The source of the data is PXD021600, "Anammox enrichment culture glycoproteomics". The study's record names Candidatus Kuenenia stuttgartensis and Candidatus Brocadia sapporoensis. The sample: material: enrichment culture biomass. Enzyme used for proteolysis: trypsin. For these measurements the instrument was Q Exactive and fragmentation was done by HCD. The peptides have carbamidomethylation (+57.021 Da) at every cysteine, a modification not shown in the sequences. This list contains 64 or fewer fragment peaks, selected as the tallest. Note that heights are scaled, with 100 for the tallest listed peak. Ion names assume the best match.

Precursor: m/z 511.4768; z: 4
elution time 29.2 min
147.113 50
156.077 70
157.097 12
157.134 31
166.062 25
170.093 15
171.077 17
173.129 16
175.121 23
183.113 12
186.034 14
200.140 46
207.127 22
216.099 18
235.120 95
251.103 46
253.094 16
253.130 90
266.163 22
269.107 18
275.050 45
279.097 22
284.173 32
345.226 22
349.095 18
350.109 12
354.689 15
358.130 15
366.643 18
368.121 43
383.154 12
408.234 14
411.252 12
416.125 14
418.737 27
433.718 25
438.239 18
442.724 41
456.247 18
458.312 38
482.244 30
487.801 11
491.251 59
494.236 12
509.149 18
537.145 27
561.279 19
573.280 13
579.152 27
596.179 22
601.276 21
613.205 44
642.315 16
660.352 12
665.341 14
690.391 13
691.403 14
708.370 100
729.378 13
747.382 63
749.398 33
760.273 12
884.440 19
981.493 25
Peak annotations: 147.113 (y1) | 284.173 (y2) | 561.279 (y4) | 660.352 (y5) | 747.382 (y6) | 884.440 (y7) | 442.724 (y7++) | 981.493 (y8) | 491.251 (y8++) | 642.315 (y11++) | 383.154 (b3) | 613.205 (b5) | 760.273 (b6) | 266.163 (y2-H2O) | 729.378 (y6-H2O) | 433.718 (y7-H2O++) | 482.244 (y8-H2O++) | 596.179 (b5-NH3) | 368.121 (HDD internal)
Match: NMHDDFSTNPHSVNYHK [almost certain]
Calculated mass: 2041.8701 Da
Error: +3.9 ppm
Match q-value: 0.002
Order not fixed by the main ion series: N1-H3, S7-N9, N14-Y15